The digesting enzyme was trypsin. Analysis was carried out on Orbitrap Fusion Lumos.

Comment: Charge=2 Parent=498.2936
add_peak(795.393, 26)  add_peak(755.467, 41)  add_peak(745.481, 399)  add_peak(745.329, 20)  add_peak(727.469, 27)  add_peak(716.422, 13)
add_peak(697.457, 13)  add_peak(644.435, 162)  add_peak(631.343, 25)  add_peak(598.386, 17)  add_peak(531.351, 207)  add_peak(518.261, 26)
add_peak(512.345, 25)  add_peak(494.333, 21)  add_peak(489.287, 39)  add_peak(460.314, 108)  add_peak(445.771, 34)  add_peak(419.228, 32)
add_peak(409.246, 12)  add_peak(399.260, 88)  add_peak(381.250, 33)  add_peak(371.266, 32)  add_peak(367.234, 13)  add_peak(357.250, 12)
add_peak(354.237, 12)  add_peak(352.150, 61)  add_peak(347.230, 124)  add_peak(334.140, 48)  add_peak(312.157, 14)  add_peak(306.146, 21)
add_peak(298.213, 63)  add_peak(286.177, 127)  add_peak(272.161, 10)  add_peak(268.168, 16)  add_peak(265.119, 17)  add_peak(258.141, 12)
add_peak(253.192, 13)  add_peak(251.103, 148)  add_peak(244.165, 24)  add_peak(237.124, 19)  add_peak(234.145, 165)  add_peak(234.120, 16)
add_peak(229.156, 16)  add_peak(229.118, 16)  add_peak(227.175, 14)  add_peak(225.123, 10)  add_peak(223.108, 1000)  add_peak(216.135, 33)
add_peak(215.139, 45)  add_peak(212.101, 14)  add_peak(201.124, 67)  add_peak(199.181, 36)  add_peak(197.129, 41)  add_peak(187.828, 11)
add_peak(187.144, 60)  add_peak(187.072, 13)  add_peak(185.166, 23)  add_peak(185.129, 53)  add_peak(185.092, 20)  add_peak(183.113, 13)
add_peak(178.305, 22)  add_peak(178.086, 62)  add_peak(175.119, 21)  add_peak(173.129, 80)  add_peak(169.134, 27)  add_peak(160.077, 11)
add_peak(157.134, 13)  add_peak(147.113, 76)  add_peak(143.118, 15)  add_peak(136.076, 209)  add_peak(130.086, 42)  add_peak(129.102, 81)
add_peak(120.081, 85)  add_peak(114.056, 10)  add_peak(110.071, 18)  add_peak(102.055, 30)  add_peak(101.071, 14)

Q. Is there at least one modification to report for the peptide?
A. The answer is no.

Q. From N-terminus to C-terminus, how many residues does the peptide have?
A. 9 residues.

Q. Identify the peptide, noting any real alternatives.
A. SYTLALLSK, 0.99

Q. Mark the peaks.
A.
- 223.108: a2
- 745.481: y7
- 136.076: immonium Y
- 531.351: y5
- 234.145: y2
- 644.435: y6
- 251.103: b2
- 286.177: internal TLA
- 347.230: y3
- 460.314: y4
- 399.260: internal TLAL
- 129.102: y1-H2O
- 173.129: internal LS-CO
- 147.113: y1
- 201.124: internal LS
- 298.213: internal LAL
- 352.150: b3
- 187.144: internal TL-CO
- 185.129: internal LA
- 334.140: b3-H2O
- 215.139: internal TL
- 130.086: y1-NH3
- 197.129: internal TL-H2O
- 489.287: precursor-H2O(2+)
- 199.181: internal LL-CO
- 445.771: y8-H2O(2+)
- 216.135: y2-H2O
- 727.469: y7-H2O
- 518.261: b5-H2O
- 631.343: b6-H2O
- 237.124: internal YT-CO
- 265.119: internal YT
- 268.168: internal TLA-H2O
- 227.175: internal LL
- 157.134: internal LA-CO
- 183.113: internal LS-H2O

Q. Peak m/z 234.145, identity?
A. m/z 234.145 is identified as y2, representing the last 2 residues (SK), charge 1+.